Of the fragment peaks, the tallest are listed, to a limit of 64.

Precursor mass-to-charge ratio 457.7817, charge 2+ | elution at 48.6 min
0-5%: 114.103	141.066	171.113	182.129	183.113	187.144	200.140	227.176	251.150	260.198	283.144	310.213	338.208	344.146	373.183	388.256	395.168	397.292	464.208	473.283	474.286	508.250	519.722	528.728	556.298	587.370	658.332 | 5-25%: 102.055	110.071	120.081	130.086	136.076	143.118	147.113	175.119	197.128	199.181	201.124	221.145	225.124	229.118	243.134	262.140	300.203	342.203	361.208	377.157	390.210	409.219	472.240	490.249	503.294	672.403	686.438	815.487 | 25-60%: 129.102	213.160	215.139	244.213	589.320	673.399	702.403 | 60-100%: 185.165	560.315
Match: VIIVEVDK [confident, 99%]
PTMs: none
Precursor error: +0.5 ppm
Explained intensity: 40%
Bonds covered: 7 of 7
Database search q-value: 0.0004
From protein: Uncharacterized protein (EHI_107930, B1N4G5)
Protein positions: 154-161
Organism: Entamoeba histolytica
Order not fixed by the main ion series: none
Peak annotations: {"immonium E": 102.055, "y1-H2O": 129.102, "y1-NH3": 130.086, "y1": 147.113, "a2": 185.165, "b2": 213.160, "y2": 262.140, "int IVE": 342.203, "int EVD": 344.146, "y3": 361.208, "y4-H2O": 472.240, "y4": 490.249, "y5": 589.320, "y6": 702.403, "y7": 815.487}
Probable second peptide in the scan: ELIGINTR/2 at m/z 458.27, with y1 175.119, b2 243.134, y3 390.210, y4 503.294, y5 560.315, y6 673.399

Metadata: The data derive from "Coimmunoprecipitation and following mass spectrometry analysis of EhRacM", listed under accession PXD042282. The sample is from Entamoeba histolytica HM-1:IMSS. Sample conditions: strain: HM-1:IMSS; material: trophozoites; genotype: HA-EhRacM overexpression; treatment: DSP crosslinking; medium: BIS medium; extract: anti-HA co-immunoprecipitation eluate. The proteins had been digested by trypsin. Tandem mass spectra were obtained on Orbitrap Fusion Lumos.